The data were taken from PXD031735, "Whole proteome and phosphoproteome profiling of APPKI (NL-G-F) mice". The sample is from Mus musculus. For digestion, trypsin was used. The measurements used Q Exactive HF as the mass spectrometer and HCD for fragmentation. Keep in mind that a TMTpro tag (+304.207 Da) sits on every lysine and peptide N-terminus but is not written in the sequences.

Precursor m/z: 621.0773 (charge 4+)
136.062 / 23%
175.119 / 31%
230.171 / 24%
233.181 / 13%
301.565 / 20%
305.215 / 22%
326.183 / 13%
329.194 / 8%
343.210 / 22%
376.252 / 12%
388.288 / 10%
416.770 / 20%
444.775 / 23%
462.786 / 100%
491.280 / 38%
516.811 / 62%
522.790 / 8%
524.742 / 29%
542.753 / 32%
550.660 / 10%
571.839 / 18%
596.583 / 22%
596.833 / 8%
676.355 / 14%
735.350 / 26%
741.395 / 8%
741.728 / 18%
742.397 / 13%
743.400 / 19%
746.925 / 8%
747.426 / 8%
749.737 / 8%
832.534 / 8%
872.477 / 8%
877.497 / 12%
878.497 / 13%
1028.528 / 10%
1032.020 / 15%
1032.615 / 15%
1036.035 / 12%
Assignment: ADEDKS(ph)DAEGKPAR [confident, 99%]
Molecular formula: C83[13C]21H173N22[15N]6O38P; Calculated monoisotopic mass: 2480.2730 Da; Error: +2.9 ppm; Bonds covered: 7 of 13; Source protein: Transcription elongation factor A protein-like 5 (Tceal5, Q8CCT4); Location: 30-43; Protein's organism: Mus musculus
Explained peaks:
175.12 → y1+
343.21 → y3+
832.53 → y5+
416.77 → y5++
1032.62 → y7+
516.81 → y7++
376.25 → b1+
491.28 → b2+
735.35 → b4+
326.18 → y3-NH3+
676.36 → b7-H3PO4++
596.58 → parent-H3PO4++++
305.22 → tag ion
596.83 → parent-H3PO4++++ isotope